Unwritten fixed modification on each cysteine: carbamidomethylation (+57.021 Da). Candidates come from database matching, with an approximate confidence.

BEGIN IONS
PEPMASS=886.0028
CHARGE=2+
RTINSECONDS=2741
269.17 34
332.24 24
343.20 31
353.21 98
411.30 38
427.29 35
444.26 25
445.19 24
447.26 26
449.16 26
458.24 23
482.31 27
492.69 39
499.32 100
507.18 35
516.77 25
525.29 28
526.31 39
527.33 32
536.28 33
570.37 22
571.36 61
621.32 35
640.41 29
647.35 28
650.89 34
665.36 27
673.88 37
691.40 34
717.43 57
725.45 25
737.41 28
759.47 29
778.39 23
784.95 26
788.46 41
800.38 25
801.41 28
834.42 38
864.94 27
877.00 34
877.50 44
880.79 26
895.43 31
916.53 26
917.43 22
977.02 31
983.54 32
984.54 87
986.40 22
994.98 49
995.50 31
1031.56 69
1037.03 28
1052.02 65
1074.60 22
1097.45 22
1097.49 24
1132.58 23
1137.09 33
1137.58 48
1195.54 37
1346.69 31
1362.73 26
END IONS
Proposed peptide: LAIIDLTDQAFAPAIAK (confidence 0.99)
Modified residues: none | Elemental formula: C82H135N19O24 | Monoisotopic mass: 1769.9927 Da | Precursor error: -1.0 ppm | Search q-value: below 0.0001 | Source protein: Sodium export permease protein (CCNA_03407, A0A0H3CBI4)
Fragment ions: 411.30 b4, 445.19 internal DLTD, 499.32 y5, 570.37 y6, 717.43 y7, 737.41 y14²⁺, 784.95 y15-H2O²⁺, 788.46 y8, 877.00 precursor-H2O²⁺, 877.50 precursor-NH3²⁺, 916.53 y9, 983.54 b9, 1031.56 y10, 1132.58 y11

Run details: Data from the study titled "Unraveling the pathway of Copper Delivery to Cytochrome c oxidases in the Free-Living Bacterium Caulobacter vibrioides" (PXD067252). Derived from Caulobacter vibrioides NA1000. The sample: strain: NA1000; material: whole cells. The proteins had been digested by trypsin. Instrument used: timsTOF Pro.